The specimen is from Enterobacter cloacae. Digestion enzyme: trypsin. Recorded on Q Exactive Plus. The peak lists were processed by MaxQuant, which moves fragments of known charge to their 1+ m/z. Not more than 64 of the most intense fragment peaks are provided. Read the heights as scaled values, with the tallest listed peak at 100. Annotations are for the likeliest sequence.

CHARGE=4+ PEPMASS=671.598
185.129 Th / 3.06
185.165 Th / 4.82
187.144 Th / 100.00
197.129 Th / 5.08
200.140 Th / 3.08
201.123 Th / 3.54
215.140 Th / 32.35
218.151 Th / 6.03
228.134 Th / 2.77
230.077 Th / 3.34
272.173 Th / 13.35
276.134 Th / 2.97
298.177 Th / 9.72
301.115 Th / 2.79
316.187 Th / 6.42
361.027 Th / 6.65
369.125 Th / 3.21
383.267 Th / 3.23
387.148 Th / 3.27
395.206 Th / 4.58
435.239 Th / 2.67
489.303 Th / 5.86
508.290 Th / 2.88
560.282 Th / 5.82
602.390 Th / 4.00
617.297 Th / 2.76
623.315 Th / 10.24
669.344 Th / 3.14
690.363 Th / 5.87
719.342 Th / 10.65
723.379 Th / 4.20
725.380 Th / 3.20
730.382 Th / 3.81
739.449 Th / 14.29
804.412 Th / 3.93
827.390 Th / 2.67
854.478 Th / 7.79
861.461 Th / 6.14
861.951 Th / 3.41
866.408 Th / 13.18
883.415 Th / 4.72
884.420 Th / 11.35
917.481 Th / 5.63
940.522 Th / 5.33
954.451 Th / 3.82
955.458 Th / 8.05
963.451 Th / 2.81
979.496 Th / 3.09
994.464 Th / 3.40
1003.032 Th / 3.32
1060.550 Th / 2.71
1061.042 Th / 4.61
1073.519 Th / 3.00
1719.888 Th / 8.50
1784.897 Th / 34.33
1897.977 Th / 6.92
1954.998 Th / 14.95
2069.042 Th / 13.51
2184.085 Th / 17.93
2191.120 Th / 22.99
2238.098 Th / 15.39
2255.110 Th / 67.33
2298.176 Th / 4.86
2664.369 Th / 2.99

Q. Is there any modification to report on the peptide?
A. Yes, oxidation on M11.

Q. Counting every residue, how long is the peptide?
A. The peptide is 25 residues long.

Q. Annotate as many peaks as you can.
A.
* 185.129 = internal IA
* 187.144 = a2
* 197.129 = b2-H2O
* 200.140 = y2-H2O
* 201.123 = y2-NH3
* 215.140 = b2
* 218.151 = y2
* 228.134 = internal GIG
* 230.077 = internal DN
* 298.177 = b3-H2O
* 301.115 = internal ADN
* 316.187 = b3
* 489.303 = y5
* 602.390 = y6
* 690.363 = y19+++
* 725.380 = y13-NH3++
* 739.449 = y7
* 854.478 = y8
* 861.461 = y24+++
* 1784.897 = y16
* 1897.977 = y17
* 1954.998 = y18
* 2069.042 = y19
* 2184.085 = y20
* 2191.120 = y21-CH4SO
* 2238.098 = y21-NH3
* 2255.110 = y21

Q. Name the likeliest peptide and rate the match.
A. TLTIADNGIGM[+15.9949]NRDEVIDHLGTIAK - 0.99

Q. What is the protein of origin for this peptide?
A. Chaperone protein HtpG (htpG, A0AB37VPK7), residues 75 to 99; number of other genes with the same peptide: 1.

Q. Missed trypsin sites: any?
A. Missed cleavages: 1; C-terminal to R13.

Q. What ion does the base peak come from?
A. m/z 187.144, ion a2, the first 2 residues (TL), charge 1+, minus CO.